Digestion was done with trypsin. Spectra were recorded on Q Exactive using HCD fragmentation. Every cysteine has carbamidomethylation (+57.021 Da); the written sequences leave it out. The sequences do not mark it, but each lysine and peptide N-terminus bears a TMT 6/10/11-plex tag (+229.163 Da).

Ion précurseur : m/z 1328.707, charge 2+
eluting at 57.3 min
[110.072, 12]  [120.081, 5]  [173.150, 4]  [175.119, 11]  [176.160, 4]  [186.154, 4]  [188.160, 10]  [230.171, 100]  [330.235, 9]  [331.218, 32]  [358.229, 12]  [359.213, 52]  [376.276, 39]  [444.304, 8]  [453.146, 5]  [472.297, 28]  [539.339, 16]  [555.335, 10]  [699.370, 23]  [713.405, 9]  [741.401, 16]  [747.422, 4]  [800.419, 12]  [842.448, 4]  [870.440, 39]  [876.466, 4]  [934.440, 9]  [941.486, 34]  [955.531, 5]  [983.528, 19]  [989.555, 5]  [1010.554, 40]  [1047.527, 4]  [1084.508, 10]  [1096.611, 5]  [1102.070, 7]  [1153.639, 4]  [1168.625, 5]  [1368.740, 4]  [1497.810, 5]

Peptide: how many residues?
A total of 20 residues.

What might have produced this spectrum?
ELM[Oxidation]GEEILGASLSAPLTCYK
Estimated confidence: confident, 99%

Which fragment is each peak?
tag ion (230.171) | a1 (331.218) | b1 (359.213) | y1 (376.276) | a2 (444.304) | b2 (472.297) | y2 (539.339) | b3-64 (555.335) | y3 (699.370) | b5-64 (741.401) | y4 (800.419) | b6-64 (870.440) | b6 (934.440) | b7-64 (983.528) | y6 (1010.554) | b7 (1047.527) | b8-64 (1096.611) | b9-64 (1153.639) | y8 (1168.625) | y10 (1368.740)

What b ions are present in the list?
b1, b2, b6 and b7.

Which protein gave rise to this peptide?
Leucine--tRNA ligase, cytoplasmic (Lars1, Q8BMJ2), residues 353 to 372.

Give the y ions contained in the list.
y1, y2, y3, y4, y6, y8 and y10.